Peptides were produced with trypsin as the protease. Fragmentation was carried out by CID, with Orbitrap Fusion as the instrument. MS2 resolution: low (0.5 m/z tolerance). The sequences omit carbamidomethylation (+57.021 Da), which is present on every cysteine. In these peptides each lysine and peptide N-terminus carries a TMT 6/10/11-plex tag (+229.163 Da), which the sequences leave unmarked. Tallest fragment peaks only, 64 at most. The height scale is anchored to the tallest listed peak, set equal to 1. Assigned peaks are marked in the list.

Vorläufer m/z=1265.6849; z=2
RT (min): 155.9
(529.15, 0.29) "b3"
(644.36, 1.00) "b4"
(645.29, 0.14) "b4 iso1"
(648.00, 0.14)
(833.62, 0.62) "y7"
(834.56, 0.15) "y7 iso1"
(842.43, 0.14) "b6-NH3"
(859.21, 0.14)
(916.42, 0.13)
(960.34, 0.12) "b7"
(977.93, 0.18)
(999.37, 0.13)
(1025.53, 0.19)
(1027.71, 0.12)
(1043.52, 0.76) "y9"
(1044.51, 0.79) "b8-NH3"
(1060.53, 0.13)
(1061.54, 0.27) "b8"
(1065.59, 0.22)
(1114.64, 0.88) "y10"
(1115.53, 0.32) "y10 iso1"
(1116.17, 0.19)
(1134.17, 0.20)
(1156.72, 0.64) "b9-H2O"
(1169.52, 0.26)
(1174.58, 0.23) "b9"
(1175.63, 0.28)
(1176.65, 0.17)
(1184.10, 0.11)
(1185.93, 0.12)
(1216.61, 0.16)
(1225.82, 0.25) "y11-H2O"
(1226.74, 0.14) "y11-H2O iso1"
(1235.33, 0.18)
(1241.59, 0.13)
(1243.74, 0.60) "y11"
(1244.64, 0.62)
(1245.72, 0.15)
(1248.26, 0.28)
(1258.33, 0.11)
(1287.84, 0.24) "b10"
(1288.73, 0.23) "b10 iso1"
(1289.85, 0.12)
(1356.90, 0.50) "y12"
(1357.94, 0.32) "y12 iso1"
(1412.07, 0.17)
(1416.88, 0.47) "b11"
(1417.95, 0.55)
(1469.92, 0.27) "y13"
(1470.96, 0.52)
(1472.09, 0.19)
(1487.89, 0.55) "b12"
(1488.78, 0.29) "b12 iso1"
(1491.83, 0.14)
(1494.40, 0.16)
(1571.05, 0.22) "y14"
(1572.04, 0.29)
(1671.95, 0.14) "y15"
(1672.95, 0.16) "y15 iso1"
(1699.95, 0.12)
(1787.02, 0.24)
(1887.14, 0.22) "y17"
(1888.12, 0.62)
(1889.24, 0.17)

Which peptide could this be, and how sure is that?
DALDTNTTLIEAPLPYGDLLR (prob. 99%)

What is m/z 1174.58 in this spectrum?
Peak m/z 1174.58 -> b9: the first 9 residues (DALDTNTTL), charge 1+.